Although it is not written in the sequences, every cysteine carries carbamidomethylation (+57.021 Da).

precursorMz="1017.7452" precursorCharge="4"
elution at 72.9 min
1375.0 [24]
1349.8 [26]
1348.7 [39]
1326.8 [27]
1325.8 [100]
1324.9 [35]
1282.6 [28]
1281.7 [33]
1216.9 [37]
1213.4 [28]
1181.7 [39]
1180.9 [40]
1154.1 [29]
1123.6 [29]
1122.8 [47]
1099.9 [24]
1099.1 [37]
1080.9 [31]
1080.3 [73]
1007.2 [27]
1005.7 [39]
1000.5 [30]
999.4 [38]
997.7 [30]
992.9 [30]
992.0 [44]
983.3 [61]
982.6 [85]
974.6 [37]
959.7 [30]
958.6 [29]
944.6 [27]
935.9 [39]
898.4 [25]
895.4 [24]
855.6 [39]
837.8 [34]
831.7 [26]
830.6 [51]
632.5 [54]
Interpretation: LYRPDSPQYQAVSMAYGEHLMQEHLYEPAGLVFAR picked at isotope +1
Reliability: long shot
Measured neutral mass: 4066.952 Da (M+1 peak)
Fragment assignments:
1375.0 [24] y24 2+
1349.8 [26] n/a
1348.7 [39] n/a
1326.8 [27] n/a
1325.8 [100] n/a
1324.9 [35] n/a
1282.6 [28] n/a
1281.7 [33] y22 2+
1216.9 [37] n/a
1213.4 [28] n/a
1181.7 [39] n/a
1180.9 [40] y20 2+
1154.1 [29] b20 2+
1123.6 [29] y10 M+1
1122.8 [47] y10
1099.9 [24] n/a
1099.1 [37] y19 2+
1080.9 [31] n/a
1080.3 [73] b27 3+ or y28 3+
1007.2 [27] n/a
1005.7 [39] n/a
1000.5 [30] n/a
999.4 [38] n/a
997.7 [30] n/a
992.9 [30] n/a
992.0 [44] n/a
983.3 [61] n/a
982.6 [85] n/a
974.6 [37] n/a
959.7 [30] y9
958.6 [29] n/a
944.6 [27] n/a
935.9 [39] n/a
898.4 [25] n/a
895.4 [24] n/a
855.6 [39] n/a
837.8 [34] n/a
831.7 [26] y8 M+1
830.6 [51] y8
632.5 [54] n/a

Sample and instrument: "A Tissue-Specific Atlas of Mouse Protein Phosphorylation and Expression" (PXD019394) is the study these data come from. The sample was prepared from Mus musculus. Sample conditions: run type: fraction series; material: brain; extract: whole proteome, in-gel tryptic digest; fraction: 4. For digestion, trypsin was used. Mass spectrometer: LTQ Orbitrap. Fragmentation method: CID. Fragment tolerance: 0.5 m/z.